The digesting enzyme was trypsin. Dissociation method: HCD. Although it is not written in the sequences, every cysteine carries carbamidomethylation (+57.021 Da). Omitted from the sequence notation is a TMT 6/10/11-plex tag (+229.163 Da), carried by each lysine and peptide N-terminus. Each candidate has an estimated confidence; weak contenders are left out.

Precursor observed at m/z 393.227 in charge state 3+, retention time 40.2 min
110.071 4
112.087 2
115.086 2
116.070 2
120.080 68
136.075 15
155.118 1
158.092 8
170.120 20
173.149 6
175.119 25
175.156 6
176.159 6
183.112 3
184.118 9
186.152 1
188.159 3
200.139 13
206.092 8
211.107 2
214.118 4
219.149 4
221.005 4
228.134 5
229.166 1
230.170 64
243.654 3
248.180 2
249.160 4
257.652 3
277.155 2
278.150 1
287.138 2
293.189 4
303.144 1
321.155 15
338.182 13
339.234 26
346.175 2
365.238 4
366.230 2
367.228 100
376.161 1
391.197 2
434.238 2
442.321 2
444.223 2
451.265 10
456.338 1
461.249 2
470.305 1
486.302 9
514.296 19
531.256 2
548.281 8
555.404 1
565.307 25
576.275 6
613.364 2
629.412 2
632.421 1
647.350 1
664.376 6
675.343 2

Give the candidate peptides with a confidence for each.
#1 HFVNLYR (prob. 0.99)

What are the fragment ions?
imm(H)	110.071
imm(R-NH3)	112.087
imm(F)	120.080
imm(Y)	136.075
y1-NH3	158.092
y1	175.119
b1^2	184.118
int. NL-CO	200.139
int. VN	214.118
int. NL	228.134
intact tag	230.170
int. LY-CO	249.160
b2^2	257.652
int. LY	277.155
y2-NH3	321.155
y2	338.182
a1	339.234
b1	367.228
int. NLY	391.197
y3-NH3	434.238
y3	451.265
a2	486.302
b2	514.296
y4-NH3	548.281
y4	565.307
b3	613.364
y5-NH3	647.350
y5	664.376

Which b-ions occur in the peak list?
b1, b2 and b3.

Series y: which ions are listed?
y1, y2, y3, y4 and y5.

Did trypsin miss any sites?
None present.

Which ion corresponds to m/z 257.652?
m/z 257.652: b2^2, the first 2 residues (HF), charge 2+.